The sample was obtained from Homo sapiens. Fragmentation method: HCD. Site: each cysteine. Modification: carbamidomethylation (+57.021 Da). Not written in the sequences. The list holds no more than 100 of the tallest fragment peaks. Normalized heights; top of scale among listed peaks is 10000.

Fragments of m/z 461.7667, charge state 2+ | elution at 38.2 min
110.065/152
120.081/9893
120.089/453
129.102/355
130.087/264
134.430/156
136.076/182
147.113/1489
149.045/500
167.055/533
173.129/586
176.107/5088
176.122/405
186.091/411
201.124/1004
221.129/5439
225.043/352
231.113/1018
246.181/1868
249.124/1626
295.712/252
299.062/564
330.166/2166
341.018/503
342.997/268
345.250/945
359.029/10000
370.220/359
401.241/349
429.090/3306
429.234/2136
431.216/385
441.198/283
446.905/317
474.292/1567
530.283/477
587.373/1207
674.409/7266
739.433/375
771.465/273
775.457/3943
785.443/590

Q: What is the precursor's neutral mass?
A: Neutral mass: 921.519 Da; formula: (m/z − 1.00728) × 2.

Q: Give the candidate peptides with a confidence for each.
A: FTSIEVVK
Confidence: secure, 99%

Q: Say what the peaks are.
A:
- 120.081: Imm-F
- 129.102: y1-H2O
- 130.087: y1-NH3
- 147.113: y1
- 173.129: int. SI-CO
- 201.124: int. SI
- 221.129: a2
- 231.113: b2-H2O
- 246.181: y2
- 249.124: b2
- 330.166: int. SIE
- 345.250: y3
- 429.234: int. SIEV
- 431.216: int. TSIE
- 474.292: y4
- 587.373: y5
- 674.409: y6
- 775.457: y7

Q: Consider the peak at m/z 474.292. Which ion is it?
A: What appears at m/z 474.292 is y4, namely the last 4 residues (EVVK), charge 1+.